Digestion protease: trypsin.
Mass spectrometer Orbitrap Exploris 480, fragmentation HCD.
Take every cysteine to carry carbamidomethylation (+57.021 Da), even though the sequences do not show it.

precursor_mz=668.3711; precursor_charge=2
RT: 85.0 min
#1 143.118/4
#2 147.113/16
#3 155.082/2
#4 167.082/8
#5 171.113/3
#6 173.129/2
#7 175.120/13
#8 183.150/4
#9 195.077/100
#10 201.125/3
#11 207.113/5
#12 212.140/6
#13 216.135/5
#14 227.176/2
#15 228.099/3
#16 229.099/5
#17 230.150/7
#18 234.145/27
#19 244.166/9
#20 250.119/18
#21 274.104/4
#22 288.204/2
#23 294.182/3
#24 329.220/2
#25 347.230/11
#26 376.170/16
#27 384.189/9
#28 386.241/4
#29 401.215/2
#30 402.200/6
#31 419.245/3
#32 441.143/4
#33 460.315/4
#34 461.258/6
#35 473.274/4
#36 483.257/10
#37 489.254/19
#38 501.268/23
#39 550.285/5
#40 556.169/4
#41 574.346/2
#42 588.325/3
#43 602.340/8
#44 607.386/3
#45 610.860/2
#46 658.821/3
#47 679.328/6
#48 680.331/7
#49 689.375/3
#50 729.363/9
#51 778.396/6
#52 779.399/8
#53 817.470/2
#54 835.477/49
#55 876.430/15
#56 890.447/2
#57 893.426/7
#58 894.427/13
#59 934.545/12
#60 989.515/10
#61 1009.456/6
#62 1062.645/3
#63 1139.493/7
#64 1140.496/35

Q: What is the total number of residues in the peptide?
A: The peptide is 12 residues long.

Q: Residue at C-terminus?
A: Lysine, i.e. K.

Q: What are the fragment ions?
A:
  147.113 y1
  216.135 y2-H2O
  234.145 y2
  274.104 b3
  329.220 y3-H2O
  347.230 y3
  376.170 internal PMF
  384.189 b4-H2O
  386.241 internal GTKV
  402.200 b4
  460.315 y4
  473.274 a5
  483.257 b5-H2O
  489.254 internal PMFI
  501.268 b5
  602.340 y11-NH3(2+)
  607.386 y5
  610.860 y11(2+)
  689.375 internal PMFIIS
  729.363 b7
  817.470 y7-H2O
  835.477 y7
  876.430 b8
  934.545 y8
  989.515 b9
  1062.645 y9

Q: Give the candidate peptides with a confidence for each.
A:
1. DGTKVPMFIISK	firm

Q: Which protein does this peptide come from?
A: Prolyl endopeptidase (A0A8R2LWT0), residues 502 to 513; it is shared, with other genes numbering 2.

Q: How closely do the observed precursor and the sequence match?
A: Expected m/z 668.3707; deviation +0.6 ppm.